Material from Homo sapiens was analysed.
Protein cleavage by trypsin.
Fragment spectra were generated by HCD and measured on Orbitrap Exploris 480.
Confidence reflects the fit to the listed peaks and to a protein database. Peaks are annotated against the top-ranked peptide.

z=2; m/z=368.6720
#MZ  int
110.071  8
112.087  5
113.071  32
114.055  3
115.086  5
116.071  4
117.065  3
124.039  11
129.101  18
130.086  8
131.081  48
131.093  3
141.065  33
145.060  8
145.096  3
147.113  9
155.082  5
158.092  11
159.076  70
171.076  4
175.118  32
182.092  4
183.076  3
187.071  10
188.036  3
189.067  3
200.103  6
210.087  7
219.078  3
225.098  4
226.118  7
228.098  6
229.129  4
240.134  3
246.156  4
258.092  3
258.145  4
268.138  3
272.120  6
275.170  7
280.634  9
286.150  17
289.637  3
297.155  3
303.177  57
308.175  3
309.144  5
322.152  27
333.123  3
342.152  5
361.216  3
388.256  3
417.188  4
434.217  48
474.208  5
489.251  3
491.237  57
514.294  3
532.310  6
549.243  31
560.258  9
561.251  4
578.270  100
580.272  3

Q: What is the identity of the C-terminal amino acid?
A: Arginine (R)

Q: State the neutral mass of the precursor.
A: 735.329 Da, i.e. (m/z − 1.00728) × 2.

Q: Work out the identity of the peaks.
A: 175.118 = y1, 246.156 = y2, 303.177 = y3, 434.217 = y4, 491.237 = y5, 578.270 = y6, 289.637 = y6++, 159.076 = b2, 158.092 = y1-NH3, 229.129 = y2-NH3, 286.150 = y3-NH3, 417.188 = y4-NH3, 474.208 = y5-NH3, 560.258 = y6-H2O, 280.634 = y6-H2O++, 141.065 = b2-H2O, 228.098 = b3-H2O, 131.081 = a2, 117.065 = int SG-CO, 145.060 = int SG, 189.067 = int GM, 333.123 = int SGMG, 112.087 = imm R-NH3

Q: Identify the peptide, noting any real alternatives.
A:
- GTSGMGAR 99%

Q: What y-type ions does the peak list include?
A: y1, y2, y3, y4, y5 and y6.

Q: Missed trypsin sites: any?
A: No, none.

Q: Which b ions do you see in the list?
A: b2.

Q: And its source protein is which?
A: NHS-like protein 3 (NHSL3, Q9P206), residues 206 to 213.